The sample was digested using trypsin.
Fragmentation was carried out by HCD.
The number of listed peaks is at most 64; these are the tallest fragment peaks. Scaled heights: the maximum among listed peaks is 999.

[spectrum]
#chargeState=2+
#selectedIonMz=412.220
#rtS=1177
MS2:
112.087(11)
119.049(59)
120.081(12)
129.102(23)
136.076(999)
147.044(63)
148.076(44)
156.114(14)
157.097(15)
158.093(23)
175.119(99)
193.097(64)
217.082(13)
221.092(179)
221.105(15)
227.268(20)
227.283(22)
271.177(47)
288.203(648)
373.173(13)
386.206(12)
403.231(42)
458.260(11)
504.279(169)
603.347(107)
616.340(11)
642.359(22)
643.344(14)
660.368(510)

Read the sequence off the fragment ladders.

The precursor m/z of 412.220 at charge 2+ translates to a neutral mass of 822.425 Da.

y ladder as read from the C-terminus, with water plus a proton (19.018) as the base:
y1 175.119: +156.101 = R
y2 288.203: +113.084 = L/I
y3 403.231: +115.028 = D
y4 504.279: +101.048 = T
y5 603.347: +99.068 = V
y6 660.368: +57.021 = G
What remains between the final y ion and the whole peptide (MH+)? 163.06 = Y

YGVTDLR is the matched peptide, and its calculated mass is 822.424 Da. The mass differences alone cannot distinguish L from I.

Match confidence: very strong, 99%
Matched peaks: immonium Y at 136.076, y2 at 288.203, y6 at 660.368, b2 at 221.092, y4 at 504.279, y5 at 603.347, y1 at 175.119, a2 at 193.097, y2-NH3 at 271.177, y3 at 403.231, y1-NH3 at 158.093, int GV-CO at 129.102, y6-H2O at 642.359, int GV at 157.097, y6-NH3 at 643.344, int GVTD at 373.173, int TD at 217.082, y3-NH3 at 386.206, immonium R-NH3 at 112.087